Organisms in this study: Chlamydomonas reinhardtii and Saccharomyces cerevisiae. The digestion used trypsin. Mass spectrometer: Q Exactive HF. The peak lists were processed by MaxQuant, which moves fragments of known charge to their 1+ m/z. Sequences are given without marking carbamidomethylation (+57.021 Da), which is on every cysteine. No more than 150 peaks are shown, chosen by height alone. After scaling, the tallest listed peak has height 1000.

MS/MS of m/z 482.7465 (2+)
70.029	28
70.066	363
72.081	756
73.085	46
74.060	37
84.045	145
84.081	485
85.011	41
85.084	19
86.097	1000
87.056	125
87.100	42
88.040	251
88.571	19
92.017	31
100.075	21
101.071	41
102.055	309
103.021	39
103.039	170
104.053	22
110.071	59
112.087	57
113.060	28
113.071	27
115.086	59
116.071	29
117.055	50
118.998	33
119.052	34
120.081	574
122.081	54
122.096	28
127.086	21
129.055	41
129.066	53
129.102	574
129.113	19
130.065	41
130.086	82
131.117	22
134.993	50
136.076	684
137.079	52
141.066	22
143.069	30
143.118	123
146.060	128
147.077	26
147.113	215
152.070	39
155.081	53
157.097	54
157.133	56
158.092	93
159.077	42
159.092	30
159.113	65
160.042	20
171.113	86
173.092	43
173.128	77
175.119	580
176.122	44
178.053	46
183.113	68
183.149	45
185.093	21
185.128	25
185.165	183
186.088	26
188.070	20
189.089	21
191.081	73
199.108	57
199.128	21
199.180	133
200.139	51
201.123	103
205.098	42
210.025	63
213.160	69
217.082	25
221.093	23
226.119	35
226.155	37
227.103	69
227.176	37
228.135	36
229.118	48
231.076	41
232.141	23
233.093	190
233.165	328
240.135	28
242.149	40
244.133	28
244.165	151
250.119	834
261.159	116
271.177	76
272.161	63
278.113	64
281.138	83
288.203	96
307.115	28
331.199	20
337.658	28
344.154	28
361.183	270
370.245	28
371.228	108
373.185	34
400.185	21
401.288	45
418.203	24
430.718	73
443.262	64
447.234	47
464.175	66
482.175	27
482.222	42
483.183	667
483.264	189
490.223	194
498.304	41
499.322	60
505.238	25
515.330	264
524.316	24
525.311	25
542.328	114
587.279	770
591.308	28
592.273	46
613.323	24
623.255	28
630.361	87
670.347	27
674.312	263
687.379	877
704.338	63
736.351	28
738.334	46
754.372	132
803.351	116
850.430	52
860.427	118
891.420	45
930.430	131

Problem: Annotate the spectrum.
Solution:
y1 +R: 175.119
y2 +L: 288.203
y3 +L: 401.288
y4 +N: 515.330
y5 +D: 630.361
y6 +G: 687.379
b2 +NY: 278.113
y1-NH3: 158.092
y2-NH3: 271.177
y4-NH3: 498.304
y6-NH3: 670.347
a1: 87.056
a2: 250.119
internal-GDNL: 400.185
immonium L/I: 86.097
immonium D: 88.040
immonium R-NH3: 112.087
immonium R: 129.113
immonium Y: 136.076
immonium L/I iso1: 87.100
immonium Y iso1: 137.079
y1 iso1: 176.122

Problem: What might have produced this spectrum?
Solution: NYGDNLLR
ID confidence: 99%